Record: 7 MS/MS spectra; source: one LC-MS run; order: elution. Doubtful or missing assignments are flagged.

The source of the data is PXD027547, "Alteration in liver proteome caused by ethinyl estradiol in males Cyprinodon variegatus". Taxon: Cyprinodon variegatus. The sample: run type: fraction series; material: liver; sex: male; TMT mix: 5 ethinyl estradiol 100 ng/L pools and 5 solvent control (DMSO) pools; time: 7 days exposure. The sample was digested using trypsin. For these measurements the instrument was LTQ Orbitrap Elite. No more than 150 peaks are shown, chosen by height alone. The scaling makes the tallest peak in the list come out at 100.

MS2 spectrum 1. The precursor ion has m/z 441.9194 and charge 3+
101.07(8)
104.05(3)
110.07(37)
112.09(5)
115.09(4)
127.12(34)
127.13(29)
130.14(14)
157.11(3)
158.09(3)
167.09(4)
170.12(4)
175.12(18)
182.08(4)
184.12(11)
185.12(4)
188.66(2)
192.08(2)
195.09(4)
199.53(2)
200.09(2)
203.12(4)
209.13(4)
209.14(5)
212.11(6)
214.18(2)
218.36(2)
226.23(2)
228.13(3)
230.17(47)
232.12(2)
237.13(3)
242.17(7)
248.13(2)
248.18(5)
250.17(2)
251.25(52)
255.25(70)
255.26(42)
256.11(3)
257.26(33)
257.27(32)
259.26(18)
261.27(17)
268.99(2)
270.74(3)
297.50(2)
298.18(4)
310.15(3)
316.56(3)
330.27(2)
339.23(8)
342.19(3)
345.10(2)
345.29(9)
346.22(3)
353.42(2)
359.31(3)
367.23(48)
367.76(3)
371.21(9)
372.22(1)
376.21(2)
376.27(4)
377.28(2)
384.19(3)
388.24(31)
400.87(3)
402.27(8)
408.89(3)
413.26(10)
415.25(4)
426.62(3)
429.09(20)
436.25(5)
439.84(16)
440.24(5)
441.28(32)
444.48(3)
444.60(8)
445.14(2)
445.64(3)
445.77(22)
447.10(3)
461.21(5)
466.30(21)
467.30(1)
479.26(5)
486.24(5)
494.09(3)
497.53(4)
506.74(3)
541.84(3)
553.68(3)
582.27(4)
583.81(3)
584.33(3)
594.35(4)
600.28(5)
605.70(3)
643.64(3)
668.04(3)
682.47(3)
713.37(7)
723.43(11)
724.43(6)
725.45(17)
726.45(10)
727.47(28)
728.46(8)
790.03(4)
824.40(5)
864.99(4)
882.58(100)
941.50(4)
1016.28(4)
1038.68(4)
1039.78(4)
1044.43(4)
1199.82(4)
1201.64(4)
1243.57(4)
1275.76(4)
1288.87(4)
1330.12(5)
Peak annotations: 101.07 is immonium Q | 110.07 is immonium H | 112.09 is immonium R-17 | 127.12 is reporter ion | 127.13 is reporter ion | 130.14 is reporter ion | 157.11 is y1-18 | 158.09 is y1-17 | 175.12 is y1 | 184.12 is b1^2 | 230.17 is intact tag | 339.23 is a1 | 367.23 is b1 | 371.21 is y3-17 | 372.22 is y3-17+i | 388.24 is y3 | 436.25 is precursor-17^3 | 466.30 is b2 | 467.30 is b2+i | 479.26 is y8^2 | 486.24 is y4-17 | 594.35 is b3 | 600.28 is y5-17 | 713.37 is y6-17
Best hit: [+229.1629]-HVQLNDGRR
Estimated confidence: tentative

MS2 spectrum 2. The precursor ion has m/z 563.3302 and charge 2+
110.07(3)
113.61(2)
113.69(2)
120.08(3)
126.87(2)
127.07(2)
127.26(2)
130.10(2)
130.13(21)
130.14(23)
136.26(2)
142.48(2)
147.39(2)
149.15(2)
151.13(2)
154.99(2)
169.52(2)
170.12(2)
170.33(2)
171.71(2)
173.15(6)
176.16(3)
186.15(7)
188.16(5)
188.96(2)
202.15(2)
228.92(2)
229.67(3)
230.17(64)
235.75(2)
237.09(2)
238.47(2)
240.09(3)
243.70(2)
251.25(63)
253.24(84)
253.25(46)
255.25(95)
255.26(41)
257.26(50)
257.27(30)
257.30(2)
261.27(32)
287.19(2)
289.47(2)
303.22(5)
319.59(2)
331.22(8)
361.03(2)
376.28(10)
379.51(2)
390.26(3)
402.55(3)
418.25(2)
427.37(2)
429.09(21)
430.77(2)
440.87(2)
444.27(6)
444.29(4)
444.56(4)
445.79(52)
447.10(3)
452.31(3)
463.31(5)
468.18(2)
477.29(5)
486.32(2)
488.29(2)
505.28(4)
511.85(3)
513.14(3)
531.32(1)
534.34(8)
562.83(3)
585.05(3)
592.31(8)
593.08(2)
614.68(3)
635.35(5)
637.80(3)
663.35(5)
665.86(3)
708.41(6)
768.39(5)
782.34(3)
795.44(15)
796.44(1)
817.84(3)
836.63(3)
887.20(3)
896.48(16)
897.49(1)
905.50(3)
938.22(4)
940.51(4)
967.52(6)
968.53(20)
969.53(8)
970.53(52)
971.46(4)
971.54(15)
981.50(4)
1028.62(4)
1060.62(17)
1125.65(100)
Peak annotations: 130.13 is reporter ion | 130.14 is reporter ion | 230.17 is intact tag | 303.22 is a1 | 331.22 is b1 | 376.28 is y1 | 390.26 is a2 | 418.25 is b2 | 463.31 is y2 | 477.29 is a3 | 505.28 is b3 | 534.34 is y3 | 592.31 is b4 | 635.35 is a5 | 663.35 is b5 | 708.41 is y5 | 795.44 is y6 | 796.44 is y6+i | 1125.65 is precursor
Best hit: [+229.1629]-TSSSASK[+229.1629]
Estimated confidence: tentative

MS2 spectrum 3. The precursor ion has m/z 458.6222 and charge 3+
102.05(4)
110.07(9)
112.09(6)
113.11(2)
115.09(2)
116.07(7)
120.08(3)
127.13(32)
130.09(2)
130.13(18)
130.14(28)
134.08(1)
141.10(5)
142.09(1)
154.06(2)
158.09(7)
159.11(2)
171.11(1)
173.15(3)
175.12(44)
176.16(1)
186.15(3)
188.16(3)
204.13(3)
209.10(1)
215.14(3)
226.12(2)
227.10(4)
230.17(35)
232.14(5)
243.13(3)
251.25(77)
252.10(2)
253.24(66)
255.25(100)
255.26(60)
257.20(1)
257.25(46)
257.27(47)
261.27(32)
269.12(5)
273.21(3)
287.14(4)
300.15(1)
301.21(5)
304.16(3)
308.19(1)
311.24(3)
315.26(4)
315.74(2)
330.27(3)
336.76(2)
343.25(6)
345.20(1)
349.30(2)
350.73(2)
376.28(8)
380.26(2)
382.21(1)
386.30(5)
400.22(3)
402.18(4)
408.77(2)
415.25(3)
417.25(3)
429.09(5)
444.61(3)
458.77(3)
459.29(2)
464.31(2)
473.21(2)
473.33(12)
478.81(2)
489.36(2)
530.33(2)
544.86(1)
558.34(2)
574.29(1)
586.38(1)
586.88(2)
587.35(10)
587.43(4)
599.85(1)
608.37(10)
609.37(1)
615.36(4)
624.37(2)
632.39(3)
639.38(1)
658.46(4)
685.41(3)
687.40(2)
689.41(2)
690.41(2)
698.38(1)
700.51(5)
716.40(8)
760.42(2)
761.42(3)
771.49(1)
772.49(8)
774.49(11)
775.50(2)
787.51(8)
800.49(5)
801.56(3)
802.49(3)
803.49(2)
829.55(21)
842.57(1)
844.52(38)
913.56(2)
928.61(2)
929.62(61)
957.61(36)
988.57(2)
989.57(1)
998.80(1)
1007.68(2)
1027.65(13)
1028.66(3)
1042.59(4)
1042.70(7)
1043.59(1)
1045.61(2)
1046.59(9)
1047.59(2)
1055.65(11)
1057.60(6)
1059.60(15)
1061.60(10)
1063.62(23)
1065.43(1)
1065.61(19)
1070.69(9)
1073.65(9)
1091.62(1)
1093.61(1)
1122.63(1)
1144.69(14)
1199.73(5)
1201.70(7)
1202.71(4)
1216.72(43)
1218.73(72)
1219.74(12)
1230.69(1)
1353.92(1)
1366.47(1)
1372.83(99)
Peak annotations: 102.05 is immonium E | 112.09 is immonium R-17 | 127.13 is reporter ion | 130.13 is reporter ion | 130.14 is reporter ion | 158.09 is y1-17 | 175.12 is y1 | 230.17 is intact tag | 273.21 is a1 | 287.14 is y2-17 | 301.21 is b1 | 304.16 is y2 | 400.22 is y3-17 | 417.25 is y3 | 530.33 is y4 | 587.35 is y5 | 658.46 is b2 | 698.38 is y6-18 | 716.40 is y6 | 787.51 is b3 | 844.52 is b4 | 929.62 is a5 | 957.61 is b5 | 1042.70 is a6 | 1055.65 is y7-18 | 1070.69 is b6 | 1073.65 is y7 | 1199.73 is b7
Best hit: [+229.1629]-AK[+229.1629]EGLLER
Estimated confidence: firm

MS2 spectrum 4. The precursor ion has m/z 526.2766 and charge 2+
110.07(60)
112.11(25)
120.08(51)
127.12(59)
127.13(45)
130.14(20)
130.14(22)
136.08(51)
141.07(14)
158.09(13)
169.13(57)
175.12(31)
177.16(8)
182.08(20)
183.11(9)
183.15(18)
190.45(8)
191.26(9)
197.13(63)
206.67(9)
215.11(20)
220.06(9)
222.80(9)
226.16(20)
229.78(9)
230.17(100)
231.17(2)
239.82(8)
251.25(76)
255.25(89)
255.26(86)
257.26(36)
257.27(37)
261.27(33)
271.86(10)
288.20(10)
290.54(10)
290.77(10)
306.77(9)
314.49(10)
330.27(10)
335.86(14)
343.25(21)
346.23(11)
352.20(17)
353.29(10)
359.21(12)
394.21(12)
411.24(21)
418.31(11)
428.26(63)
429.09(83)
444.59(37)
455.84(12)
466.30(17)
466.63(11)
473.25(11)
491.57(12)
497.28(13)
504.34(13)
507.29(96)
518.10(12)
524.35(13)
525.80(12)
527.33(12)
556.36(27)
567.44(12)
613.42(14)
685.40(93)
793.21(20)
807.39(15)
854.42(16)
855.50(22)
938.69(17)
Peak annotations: -
Best hit: unassigned

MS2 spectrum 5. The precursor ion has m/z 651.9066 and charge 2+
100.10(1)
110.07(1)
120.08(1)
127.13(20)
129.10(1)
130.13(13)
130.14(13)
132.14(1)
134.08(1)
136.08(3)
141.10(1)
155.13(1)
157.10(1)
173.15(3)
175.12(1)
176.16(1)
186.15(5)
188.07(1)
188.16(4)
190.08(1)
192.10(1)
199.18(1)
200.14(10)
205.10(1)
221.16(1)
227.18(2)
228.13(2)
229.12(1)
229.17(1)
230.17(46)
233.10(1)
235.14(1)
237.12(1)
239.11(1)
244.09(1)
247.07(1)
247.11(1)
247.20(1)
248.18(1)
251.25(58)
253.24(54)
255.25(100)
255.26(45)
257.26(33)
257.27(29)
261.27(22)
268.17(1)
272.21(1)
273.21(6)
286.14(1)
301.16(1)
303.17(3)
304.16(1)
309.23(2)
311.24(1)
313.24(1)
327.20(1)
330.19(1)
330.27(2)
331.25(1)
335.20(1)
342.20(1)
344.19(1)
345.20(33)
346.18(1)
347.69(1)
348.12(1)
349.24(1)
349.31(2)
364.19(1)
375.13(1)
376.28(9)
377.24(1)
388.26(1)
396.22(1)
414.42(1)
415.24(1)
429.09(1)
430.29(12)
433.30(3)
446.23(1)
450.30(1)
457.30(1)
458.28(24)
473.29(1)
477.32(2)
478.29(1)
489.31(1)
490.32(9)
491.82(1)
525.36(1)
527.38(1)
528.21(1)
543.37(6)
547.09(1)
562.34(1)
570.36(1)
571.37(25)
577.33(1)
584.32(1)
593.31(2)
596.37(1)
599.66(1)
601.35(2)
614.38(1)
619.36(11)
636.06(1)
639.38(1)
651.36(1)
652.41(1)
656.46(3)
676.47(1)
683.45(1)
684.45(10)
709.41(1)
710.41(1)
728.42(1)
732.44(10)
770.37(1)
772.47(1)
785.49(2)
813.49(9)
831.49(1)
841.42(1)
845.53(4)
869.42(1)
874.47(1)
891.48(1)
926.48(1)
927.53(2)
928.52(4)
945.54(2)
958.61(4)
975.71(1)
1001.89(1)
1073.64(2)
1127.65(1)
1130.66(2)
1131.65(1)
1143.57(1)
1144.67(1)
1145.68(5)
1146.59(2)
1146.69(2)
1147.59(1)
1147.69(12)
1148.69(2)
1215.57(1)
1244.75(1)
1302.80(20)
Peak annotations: 127.13 is reporter ion | 130.13 is reporter ion | 130.14 is reporter ion | 230.17 is intact tag | 345.20 is b1 | 376.28 is y1 | 430.29 is a2 | 458.28 is b2 | 473.29 is y2-17 | 490.32 is y2 | 543.37 is a3 | 571.37 is b3 | 601.35 is y3-18 | 619.36 is y3 | 656.46 is a4 | 684.45 is b4 | 732.44 is y4 | 785.49 is a5 | 813.49 is b5 | 845.53 is y5 | 927.53 is b6 | 958.61 is y6 | 1302.80 is precursor
Best hit: [+229.1629]-DLLLENK[+229.1629]
Estimated confidence: good

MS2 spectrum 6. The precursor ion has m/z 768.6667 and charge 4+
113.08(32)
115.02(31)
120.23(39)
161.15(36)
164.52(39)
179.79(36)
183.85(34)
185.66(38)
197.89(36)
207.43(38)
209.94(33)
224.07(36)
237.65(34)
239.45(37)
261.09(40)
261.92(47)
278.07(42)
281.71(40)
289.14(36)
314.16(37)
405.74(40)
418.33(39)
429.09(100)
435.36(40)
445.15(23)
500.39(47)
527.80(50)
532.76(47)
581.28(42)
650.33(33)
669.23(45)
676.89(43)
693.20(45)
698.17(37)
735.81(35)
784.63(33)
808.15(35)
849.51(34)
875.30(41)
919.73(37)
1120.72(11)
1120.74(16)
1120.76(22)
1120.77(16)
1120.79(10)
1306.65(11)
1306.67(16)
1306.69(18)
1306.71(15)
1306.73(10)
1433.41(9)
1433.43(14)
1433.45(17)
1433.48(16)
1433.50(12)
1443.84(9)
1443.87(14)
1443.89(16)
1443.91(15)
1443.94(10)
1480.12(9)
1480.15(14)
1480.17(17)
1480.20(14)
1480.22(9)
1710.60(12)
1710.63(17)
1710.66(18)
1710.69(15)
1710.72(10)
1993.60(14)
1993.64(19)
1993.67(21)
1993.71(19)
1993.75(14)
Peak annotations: 237.65 is y3^2 | 532.76 is b6^2 | 1306.73 is y11
Best hit: [+229.1629]-RFNPC[+57.0215]C[+57.0215]LLSPPPPPLFPPPPSLWR
Estimated confidence: speculative
Alternative assignments: [+229.1629]-FPTATASASSAHANTSQSTGK[+229.1629]FSK[+229.1629] (speculative)
Another sequence also explains some of the peaks.

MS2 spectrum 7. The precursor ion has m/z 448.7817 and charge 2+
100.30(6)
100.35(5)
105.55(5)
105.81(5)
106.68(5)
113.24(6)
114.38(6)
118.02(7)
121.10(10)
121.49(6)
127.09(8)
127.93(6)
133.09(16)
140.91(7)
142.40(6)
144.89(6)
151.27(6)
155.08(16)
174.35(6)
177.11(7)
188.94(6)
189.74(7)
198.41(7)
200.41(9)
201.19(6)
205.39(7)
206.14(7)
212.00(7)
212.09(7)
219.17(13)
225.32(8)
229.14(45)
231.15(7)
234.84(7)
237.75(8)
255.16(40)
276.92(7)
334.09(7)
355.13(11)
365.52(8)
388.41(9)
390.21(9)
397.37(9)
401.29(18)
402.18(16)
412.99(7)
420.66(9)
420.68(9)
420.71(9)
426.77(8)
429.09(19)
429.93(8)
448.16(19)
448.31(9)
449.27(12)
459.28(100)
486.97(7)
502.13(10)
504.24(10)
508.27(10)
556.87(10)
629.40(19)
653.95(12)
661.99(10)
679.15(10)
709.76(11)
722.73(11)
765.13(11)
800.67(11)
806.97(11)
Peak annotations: -
Best hit: no peptide assigned